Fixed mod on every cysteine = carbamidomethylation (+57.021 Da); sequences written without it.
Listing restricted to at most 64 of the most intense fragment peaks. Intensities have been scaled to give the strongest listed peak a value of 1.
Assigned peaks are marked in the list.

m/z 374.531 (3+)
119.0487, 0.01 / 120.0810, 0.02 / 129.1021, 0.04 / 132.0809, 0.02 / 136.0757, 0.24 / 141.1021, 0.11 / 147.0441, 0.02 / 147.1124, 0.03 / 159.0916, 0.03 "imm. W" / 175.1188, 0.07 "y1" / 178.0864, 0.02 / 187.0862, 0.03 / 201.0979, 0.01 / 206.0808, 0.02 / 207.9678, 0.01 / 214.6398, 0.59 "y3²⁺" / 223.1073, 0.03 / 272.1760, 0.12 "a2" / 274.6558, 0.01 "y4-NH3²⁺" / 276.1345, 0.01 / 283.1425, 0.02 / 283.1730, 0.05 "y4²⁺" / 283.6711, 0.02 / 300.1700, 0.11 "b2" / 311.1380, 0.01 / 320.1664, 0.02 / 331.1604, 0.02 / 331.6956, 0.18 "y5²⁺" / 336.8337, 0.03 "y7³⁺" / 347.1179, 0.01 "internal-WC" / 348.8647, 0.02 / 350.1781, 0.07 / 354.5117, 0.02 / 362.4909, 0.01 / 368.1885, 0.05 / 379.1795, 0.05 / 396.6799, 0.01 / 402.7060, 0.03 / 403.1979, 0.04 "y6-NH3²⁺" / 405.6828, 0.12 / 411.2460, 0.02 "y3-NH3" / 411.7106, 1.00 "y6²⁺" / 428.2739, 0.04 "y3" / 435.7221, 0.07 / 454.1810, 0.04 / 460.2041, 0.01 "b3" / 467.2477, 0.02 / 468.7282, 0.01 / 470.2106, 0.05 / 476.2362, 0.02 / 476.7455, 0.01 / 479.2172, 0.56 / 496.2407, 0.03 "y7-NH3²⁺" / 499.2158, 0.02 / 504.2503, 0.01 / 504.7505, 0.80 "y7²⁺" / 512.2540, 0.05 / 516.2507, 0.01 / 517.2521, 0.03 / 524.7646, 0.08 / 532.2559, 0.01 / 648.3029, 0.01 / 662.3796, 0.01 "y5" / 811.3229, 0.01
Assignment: LWCPHPRR
How sure: very high, 99%
Modifications: only the fixed ones
Monoisotopic mass: 1120.5713 Da
Intensity explained: 60%

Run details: Recorded for this sample: run type: standard. The data were collected using HCD fragmentation. Sample: chemically synthesised peptides.